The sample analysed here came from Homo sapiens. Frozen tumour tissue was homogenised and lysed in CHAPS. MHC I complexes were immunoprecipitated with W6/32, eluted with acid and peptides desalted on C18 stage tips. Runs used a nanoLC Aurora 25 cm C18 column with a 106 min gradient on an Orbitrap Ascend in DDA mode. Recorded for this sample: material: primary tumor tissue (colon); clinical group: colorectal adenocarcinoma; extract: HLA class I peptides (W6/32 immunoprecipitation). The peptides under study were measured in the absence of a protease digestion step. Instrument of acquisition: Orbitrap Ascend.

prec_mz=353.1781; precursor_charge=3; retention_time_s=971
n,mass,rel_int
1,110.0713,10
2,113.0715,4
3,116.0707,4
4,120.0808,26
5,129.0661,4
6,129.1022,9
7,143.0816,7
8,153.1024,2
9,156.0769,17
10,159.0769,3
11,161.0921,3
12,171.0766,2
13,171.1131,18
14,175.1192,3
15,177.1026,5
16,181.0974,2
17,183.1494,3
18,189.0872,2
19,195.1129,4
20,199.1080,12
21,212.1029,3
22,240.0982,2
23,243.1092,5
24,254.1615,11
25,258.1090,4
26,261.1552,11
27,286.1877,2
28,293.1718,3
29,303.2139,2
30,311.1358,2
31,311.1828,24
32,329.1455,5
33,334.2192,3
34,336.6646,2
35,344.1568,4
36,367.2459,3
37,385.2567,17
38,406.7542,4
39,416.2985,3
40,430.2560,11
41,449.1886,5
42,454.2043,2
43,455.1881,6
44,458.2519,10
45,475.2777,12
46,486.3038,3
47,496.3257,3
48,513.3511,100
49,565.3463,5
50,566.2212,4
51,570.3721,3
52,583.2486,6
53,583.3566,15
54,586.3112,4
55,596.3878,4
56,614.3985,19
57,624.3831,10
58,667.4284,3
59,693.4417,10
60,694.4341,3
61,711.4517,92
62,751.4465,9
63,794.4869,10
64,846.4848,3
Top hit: RPGFQQTSH
How sure: 0.99
Chemical formula: C45H68N16O14; Monoisotopic mass: 1056.5101 Da; Matched intensity: 23%; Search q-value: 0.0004; Protein match: Disintegrin and metalloproteinase domain-containing protein 9 (ADAM9, Q13443); Location: 31-39; Species: Homo sapiens; Neutral mass: 1056.512 Da; Order not fixed by the main ion series: R1-P2
Ion assignments: 110.07 imm(H), 120.08 imm(F), 156.08 y1+, 243.11 y2+, 254.16 b2+, 293.17 b3-H2O+, 311.18 b3+, 344.16 y3+, 430.26 a4+, 454.20 y4-H2O+, 455.19 y4-NH3+, 458.25 b4+, 583.25 y5-NH3+, 586.31 b5+
Probably co-isolated: ASSTPTPIRK/3 at m/z 353.21, with 159.08 b2+, 303.21 y2+, 416.30 y3+, 513.35 y4+, 614.40 y5+, 711.45 y6+